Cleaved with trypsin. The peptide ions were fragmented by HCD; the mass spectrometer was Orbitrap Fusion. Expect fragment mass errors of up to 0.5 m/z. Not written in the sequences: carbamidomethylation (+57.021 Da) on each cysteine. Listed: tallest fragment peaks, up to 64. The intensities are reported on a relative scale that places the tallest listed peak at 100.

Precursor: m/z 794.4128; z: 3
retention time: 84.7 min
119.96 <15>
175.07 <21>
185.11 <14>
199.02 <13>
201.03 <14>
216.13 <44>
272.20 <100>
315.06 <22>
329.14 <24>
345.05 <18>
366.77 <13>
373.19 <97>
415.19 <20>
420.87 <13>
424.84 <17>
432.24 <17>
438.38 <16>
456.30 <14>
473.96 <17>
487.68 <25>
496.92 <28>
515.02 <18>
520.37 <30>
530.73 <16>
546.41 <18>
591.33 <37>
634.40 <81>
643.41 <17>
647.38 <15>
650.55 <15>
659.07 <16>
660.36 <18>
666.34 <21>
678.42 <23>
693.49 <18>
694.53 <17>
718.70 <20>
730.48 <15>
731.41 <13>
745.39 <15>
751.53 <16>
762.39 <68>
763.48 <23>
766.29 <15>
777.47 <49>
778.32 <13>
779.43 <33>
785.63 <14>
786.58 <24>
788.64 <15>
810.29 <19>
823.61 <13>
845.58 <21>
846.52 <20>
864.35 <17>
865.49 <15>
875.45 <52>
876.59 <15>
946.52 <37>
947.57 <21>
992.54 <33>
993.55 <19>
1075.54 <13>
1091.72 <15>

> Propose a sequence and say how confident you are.
FRSSISVSQVSQEAIQNFTPR
ID confidence: firm

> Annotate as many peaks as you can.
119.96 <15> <unknown>
175.07 <21> <y1>
185.11 <14> <unknown>
199.02 <13> <unknown>
201.03 <14> <unknown>
216.13 <44> <unknown>
272.20 <100> <y2>
315.06 <22> <unknown>
329.14 <24> <unknown>
345.05 <18> <unknown>
366.77 <13> <unknown>
373.19 <97> <y3>
415.19 <20> <unknown>
420.87 <13> <unknown>
424.84 <17> <unknown>
432.24 <17> <unknown>
438.38 <16> <y7 2+>
456.30 <14> <unknown>
473.96 <17> <y8 2+>
487.68 <25> <unknown>
496.92 <28> <b9 2+>
515.02 <18> <unknown>
520.37 <30> <y4>
530.73 <16> <unknown>
546.41 <18> <b10 2+>
591.33 <37> <b5>
634.40 <81> <y5>
643.41 <17> <unknown>
647.38 <15> <unknown>
650.55 <15> <unknown>
659.07 <16> <unknown>
660.36 <18> <b6-H2O>
666.34 <21> <unknown>
678.42 <23> <b6>
693.49 <18> <unknown>
694.53 <17> <unknown>
718.70 <20> <b13 2+>
730.48 <15> <unknown>
731.41 <13> <unknown>
745.39 <15> <unknown>
751.53 <16> <unknown>
762.39 <68> <y6>
763.48 <23> <y6 M+1>
766.29 <15> <unknown>
777.47 <49> <b7>
778.32 <13> <b7 M+1>
779.43 <33> <unknown>
785.63 <14> <unknown>
786.58 <24> <unknown>
788.64 <15> <prec-H2O 3+>
810.29 <19> <unknown>
823.61 <13> <unknown>
845.58 <21> <unknown>
846.52 <20> <unknown>
864.35 <17> <unknown>
865.49 <15> <unknown>
875.45 <52> <y7>
876.59 <15> <y7 M+1>
946.52 <37> <y8>
947.57 <21> <y8 M+1>
992.54 <33> <b9>
993.55 <19> <b9 M+1>
1075.54 <13> <y9>
1091.72 <15> <b10>